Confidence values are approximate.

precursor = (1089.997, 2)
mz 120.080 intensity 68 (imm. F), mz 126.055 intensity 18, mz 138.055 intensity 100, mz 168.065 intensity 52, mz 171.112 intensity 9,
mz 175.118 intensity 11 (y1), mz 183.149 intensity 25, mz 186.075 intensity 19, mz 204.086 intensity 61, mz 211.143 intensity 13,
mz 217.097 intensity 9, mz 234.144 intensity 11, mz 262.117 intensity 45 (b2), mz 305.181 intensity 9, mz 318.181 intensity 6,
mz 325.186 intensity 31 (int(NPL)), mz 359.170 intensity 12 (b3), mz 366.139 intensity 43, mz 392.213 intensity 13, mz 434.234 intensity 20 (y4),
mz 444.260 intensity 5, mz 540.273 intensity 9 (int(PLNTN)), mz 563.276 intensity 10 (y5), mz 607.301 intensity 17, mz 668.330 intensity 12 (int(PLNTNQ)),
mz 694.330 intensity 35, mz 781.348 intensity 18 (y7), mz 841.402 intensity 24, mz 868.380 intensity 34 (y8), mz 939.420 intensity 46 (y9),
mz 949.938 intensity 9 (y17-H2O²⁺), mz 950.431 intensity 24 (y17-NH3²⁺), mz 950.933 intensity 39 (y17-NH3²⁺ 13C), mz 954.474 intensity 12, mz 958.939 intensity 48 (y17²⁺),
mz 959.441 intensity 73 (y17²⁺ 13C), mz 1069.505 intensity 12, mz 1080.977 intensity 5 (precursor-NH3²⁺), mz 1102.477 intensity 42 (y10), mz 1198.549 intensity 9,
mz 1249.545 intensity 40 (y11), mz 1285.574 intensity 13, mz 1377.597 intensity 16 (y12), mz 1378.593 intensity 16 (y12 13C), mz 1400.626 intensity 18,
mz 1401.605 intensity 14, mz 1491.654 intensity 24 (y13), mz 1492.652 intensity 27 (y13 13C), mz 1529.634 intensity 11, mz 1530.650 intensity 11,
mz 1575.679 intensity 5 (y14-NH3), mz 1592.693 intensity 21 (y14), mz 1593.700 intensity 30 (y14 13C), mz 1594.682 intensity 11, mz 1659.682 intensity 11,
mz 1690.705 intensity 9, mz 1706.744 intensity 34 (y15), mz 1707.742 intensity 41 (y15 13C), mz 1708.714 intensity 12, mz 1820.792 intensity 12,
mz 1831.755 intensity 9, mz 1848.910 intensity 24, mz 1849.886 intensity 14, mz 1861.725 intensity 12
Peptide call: FNPLNTNQFYASSMEGTTR picked at isotope +1, probability 75%; FNPLN(+0.98)TNQFYASSMEGTTR, probability 10%
Protein's organism: Homo sapiens
Observed mass: 2177.979 Da (M+1 peak)

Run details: Taxon: Homo sapiens. The sample: fraction: 02. For digestion, trypsin was used. Fragmentation by HCD.